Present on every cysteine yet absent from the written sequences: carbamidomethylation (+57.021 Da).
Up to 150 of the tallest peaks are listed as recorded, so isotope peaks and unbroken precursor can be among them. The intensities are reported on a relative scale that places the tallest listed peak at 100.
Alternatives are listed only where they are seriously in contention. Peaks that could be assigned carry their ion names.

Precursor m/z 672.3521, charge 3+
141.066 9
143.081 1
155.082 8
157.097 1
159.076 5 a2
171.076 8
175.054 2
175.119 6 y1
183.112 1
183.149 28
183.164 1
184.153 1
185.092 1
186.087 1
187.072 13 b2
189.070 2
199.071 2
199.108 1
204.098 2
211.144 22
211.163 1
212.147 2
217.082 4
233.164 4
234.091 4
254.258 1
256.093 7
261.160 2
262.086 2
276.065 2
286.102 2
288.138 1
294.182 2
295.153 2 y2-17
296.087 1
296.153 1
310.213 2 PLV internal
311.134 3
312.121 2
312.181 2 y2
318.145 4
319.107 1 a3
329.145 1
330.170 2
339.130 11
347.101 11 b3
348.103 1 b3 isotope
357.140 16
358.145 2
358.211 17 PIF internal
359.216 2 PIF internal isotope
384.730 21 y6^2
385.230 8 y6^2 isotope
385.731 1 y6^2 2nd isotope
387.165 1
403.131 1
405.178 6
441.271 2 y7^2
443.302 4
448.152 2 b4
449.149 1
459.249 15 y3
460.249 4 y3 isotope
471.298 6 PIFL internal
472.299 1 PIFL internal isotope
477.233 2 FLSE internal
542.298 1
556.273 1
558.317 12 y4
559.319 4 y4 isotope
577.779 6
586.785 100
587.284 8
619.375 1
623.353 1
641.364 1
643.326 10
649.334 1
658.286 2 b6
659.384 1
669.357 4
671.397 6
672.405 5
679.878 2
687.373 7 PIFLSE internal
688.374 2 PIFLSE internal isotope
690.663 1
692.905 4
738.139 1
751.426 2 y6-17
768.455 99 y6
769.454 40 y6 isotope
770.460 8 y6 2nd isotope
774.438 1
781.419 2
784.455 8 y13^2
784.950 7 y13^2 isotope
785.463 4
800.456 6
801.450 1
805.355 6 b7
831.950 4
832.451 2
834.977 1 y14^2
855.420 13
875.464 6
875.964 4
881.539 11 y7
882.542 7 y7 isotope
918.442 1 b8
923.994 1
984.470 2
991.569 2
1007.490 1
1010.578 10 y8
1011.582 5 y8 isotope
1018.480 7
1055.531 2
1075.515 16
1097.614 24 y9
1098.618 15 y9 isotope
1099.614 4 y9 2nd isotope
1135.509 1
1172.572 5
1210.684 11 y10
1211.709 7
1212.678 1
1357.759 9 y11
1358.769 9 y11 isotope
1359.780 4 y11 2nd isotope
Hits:
1. ADCTPIFLSEIPLVFHR	99%
PTMs: only the fixed ones
Elemental formula: C93H143N23O25S
Calculated mass: 2014.0346 Da
Precursor error: -0.1 ppm
Explained intensity: 50%
Cleavages seen: 13 of 16
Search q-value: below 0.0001
From protein: Uncharacterized protein (NEMVEDRAFT_v1g237598, A7SYK6)
Protein positions: 145-161
Observed mass: 2014.034 Da

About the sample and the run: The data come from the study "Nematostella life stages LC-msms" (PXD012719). Taxon: Nematostella vectensis. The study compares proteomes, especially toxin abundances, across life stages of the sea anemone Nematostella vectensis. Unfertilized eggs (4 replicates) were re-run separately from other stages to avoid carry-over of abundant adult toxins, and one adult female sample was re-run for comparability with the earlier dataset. Peptides were generated by digestion with trypsin. Instrument: Q Exactive; fragmentation: HCD.